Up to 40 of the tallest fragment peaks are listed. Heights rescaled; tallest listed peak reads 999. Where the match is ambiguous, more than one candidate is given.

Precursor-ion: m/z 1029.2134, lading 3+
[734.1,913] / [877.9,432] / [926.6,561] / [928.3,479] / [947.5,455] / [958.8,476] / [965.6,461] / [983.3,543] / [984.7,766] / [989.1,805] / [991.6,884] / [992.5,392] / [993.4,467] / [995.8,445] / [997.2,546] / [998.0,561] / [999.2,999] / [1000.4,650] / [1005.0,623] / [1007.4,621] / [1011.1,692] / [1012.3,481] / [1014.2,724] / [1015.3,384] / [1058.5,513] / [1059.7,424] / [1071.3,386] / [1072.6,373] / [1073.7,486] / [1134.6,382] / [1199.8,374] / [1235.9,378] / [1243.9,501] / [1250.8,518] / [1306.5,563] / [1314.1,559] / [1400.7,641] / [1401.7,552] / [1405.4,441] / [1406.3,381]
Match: unidentified

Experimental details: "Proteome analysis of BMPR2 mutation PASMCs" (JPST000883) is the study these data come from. Sample from Mus musculus. Conditions of this sample: material: pulmonary artery smooth muscle cells; treatment: hypoxia. The proteins had been digested by trypsin. Run on Orbitrap Fusion ETD. MS2 resolution: low (0.5 m/z tolerance).